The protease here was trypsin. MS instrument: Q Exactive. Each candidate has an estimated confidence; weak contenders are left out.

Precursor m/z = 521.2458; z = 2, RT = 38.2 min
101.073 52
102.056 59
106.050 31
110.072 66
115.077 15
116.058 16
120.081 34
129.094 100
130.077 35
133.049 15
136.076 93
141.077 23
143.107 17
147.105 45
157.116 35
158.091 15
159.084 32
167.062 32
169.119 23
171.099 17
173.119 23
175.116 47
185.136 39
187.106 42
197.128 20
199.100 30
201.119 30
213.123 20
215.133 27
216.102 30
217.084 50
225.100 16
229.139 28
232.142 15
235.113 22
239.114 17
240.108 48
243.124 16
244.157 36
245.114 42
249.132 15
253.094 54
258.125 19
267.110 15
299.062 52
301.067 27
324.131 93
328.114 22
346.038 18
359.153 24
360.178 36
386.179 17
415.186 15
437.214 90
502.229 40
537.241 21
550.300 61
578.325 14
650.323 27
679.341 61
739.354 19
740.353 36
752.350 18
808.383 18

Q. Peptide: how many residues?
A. The peptide has 9 residues.

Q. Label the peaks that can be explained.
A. 106.050 = y1 +S, 253.094 = b2 +DH, 324.131 = b3 +A, 437.214 = b4 +L, 550.300 = b5 +L, 679.341 = b6 +E, 808.383 = b7 +E, 217.084 = y2-NH3, 225.100 = a2, 102.056 = Imm-E, 110.072 = Imm-H

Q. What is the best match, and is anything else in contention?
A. DHALLEEQS
How sure: 0.99
Also possible: none close

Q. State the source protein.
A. Alpha-actinin-4 (ACTN4, O43707), residues 634 to 642.

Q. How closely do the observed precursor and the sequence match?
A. Theoretical m/z = 521.2460, thus error = -0.4 ppm.